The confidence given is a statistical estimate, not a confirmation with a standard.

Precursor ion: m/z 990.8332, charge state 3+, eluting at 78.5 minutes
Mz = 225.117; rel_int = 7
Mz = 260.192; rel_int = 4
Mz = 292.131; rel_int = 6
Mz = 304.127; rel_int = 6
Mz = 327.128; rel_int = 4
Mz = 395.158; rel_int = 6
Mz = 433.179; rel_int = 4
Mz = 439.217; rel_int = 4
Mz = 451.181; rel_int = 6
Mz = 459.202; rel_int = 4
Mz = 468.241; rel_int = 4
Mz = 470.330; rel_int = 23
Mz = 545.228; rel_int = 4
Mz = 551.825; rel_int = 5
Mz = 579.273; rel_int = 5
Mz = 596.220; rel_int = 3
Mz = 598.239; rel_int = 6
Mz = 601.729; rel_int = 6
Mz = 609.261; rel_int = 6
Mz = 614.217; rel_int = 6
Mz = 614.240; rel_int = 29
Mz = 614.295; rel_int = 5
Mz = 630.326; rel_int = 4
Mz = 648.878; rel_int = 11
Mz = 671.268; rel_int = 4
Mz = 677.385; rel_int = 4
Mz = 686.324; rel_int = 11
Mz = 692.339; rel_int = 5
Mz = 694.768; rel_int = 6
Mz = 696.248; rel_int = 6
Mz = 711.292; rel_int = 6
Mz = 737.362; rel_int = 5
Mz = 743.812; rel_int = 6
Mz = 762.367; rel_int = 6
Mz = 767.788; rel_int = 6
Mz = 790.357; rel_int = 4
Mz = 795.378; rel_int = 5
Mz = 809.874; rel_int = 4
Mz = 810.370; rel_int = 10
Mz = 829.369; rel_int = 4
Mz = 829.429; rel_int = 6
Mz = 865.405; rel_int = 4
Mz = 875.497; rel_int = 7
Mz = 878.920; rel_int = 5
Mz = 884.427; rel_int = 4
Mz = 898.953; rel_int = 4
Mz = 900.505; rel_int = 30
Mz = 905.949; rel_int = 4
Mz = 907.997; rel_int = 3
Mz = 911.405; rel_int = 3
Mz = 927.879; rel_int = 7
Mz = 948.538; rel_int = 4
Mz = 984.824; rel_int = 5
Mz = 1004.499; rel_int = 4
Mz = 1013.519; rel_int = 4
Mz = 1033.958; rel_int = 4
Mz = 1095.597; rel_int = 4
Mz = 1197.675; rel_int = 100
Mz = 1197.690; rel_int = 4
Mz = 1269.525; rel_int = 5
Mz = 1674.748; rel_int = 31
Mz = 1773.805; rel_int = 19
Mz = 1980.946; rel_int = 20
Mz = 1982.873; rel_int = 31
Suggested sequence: YYTGEPVTFTTDEIGVPTVGANSTPLIK
Conf.: 90%
Formula: C135H208N30O45
Calculated monoisotopic mass: 2969.4910 Da
Backbone bonds with an ion: 11 of 27
Observed mass: 2969.478 Da
Order taken from the database: T3-E5, F9-I14, P17-V19, G20-T24, P25-L26, I27-K28
Peak annotations: y2 (260.192), b2 (327.128), int. YTGE (451.181), int. TDEI (459.202), y4 (470.330), b5 (614.240), y13++ (648.878), y14++ (677.385), b6 (711.292), b7 (810.370), y9 (900.505), b8 (911.405), parent-H2O+++ (984.824), y12 (1197.675), b15 (1674.748), b16 (1773.805)

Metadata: Proteolysis was carried out with trypsin.